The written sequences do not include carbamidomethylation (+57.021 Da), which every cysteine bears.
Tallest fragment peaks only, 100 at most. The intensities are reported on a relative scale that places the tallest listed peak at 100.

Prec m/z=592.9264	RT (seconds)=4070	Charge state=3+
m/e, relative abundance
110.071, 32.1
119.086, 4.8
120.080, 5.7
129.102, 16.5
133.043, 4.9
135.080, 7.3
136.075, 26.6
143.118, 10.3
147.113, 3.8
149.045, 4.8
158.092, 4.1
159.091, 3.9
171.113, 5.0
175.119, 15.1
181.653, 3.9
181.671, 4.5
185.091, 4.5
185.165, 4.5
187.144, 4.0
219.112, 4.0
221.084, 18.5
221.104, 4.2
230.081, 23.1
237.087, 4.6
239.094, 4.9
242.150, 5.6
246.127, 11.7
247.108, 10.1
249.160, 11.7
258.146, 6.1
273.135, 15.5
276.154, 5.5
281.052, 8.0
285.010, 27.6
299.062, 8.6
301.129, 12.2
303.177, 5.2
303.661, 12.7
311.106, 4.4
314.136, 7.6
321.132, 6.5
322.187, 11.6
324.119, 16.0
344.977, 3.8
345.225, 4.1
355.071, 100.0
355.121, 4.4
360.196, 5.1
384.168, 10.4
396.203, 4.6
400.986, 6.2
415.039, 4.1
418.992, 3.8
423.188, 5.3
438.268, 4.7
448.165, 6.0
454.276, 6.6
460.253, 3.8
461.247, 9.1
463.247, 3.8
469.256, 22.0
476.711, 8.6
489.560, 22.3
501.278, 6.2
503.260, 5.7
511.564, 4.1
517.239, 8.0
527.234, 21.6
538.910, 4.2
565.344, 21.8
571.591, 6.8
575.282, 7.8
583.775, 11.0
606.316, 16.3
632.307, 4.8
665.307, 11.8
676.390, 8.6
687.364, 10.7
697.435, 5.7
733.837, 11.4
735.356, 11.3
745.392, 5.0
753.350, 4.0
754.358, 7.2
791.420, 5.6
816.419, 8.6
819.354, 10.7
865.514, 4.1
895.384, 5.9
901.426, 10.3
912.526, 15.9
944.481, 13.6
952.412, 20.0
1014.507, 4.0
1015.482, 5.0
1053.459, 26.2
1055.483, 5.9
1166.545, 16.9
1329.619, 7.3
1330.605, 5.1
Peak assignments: 110.071 = imm. H, 120.080 = imm. F, 133.043 = imm. C(cam), 136.075 = imm. Y, 158.092 = y1-NH3, 175.119 = y1, 247.108 = b2-CH4SO, 303.661 = y4++, 311.106 = b2, 322.187 = y2, 384.168 = b3-CH4SO, 448.165 = b3, 469.256 = y3, 476.711 = y7++, 489.560 = y11+++, 527.234 = y8++, 571.591 = prec-CH4SO+++, 583.775 = y9++, 606.316 = y4, 665.307 = y10++, 733.837 = y11++, 735.356 = y5, 895.384 = y6, 952.412 = y7, 1053.459 = y8, 1166.545 = y9, 1329.619 = y10
Ranking:
1. YM(+15.99)HYLTGCEHFFR | almost certain, 99%
Error: +1.4 ppm; Backbone bonds with an ion: 11 of 12; From protein: S-adenosylmethionine-dependent methyltransferase UmaA (umaA, Q6MX39)

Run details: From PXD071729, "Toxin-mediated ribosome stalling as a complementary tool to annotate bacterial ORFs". Source organism: Mycobacterium tuberculosis H37Rv. Proteins were proteolysed with trypsin. Acquired on Orbitrap Eclipse.